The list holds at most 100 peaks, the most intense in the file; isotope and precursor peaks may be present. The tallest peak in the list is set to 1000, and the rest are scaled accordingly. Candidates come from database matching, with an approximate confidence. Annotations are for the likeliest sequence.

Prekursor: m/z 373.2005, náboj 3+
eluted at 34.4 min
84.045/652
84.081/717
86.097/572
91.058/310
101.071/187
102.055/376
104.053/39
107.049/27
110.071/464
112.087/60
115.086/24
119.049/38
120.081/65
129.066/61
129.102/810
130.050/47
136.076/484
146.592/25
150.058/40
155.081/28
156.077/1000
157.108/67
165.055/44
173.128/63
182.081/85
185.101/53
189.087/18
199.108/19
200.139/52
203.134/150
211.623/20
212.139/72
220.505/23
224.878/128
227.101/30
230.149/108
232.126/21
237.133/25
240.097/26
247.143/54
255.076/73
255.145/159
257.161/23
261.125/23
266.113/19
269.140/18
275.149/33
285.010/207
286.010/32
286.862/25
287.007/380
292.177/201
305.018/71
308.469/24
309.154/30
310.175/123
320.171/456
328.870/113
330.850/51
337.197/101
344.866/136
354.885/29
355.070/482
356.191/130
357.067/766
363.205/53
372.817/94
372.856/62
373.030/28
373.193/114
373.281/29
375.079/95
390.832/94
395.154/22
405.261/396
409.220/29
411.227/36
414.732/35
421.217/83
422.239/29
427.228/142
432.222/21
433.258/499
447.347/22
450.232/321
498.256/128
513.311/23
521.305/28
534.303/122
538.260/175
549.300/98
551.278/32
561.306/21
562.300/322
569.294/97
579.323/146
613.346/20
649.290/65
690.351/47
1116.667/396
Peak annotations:
ion	m/z
Imm-K-NH3	84.081
Imm-Y	136.076
y1	182.081
b2	200.139
y2	310.175
y3	411.227
a4	422.239
b4-H2O	432.222
b4	450.232
y4	498.256
a5	521.305
b5	549.300
y5-H2O	551.278
y5	569.294
b7-NH3	690.351
Putative peptide: KASYVASTKY, 0.90
Mods: none
Monoisotopic mass: 1116.5815 Da
Precursor mass error: -1.7 ppm
Intensity explained: 16%
Cleavages seen: 7 of 9
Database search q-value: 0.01
Order taken from the database: K1-A2, S3-Y4

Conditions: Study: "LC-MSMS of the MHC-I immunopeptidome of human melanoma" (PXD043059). Organism of origin: Homo sapiens. The workflow contained no protease digestion step. MS/MS acquired on orbitrap.